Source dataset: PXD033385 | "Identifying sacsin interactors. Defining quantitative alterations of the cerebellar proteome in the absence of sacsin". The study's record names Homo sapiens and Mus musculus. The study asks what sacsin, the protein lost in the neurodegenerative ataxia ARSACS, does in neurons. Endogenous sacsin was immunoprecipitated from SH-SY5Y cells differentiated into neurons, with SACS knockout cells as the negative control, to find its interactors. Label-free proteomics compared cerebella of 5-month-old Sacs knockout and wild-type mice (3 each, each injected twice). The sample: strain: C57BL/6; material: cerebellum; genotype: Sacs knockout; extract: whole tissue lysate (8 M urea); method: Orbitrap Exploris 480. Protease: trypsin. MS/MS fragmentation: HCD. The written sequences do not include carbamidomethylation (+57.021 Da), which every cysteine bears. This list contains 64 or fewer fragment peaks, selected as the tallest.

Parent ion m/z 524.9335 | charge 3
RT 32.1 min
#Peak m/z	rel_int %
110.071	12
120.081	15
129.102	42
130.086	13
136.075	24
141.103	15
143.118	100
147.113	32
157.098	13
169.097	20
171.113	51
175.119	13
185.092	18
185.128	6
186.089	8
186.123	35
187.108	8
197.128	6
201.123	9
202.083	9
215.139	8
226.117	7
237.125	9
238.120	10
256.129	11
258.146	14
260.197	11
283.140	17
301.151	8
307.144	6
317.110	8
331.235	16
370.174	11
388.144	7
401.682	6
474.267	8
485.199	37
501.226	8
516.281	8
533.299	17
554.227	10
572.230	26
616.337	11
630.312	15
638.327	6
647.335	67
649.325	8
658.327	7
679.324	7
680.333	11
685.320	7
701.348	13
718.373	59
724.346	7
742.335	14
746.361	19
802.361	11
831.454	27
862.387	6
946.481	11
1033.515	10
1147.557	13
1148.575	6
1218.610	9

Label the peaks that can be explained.
mz,ion
147.113,y(1) +K
260.197,y(2) +L
331.235,y(3) +A
533.299,y(5) +SD
647.335,y(6) +N
718.373,y(7) +A
831.454,y(8) +L
946.481,y(9) +D
1033.515,y(10) +S
1147.557,y(11) +N
1218.610,y(12) +A
658.327,y(13)++ +P
171.113,b(2) +AV
258.146,b(3) +S
742.335,b(8)
129.102,y(1)-H2O
130.086,y(1)-NH3
630.312,y(6)-NH3
701.348,y(7)-NH3
649.325,y(13)-H2O++
143.118,a(2)
141.103,internal PA-CO
157.098,internal SP-CO
169.097,internal PA
185.092,internal SP
185.128,internal LA
186.089,internal AN
187.108,internal VS
202.083,internal NS
238.120,internal SPA-H2O
256.129,internal SPA
283.140,internal PAN
317.110,internal NSD
370.174,internal SPAN
388.144,internal ANSD
485.199,internal PANSD

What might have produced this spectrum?
AVSPANSDLANSDALK, probability 99%

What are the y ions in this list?
y1, y2, y3, y5, y6, y7, y8, y9, y10, y11, y12 and y13.

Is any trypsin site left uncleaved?
No site was missed.

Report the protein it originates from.
Dynamin-1 (DNM1, Q05193, Homo sapiens), residues 173 to 188 (other genes whose proteins hold it: 1).

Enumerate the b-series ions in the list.
b2, b3 and b8.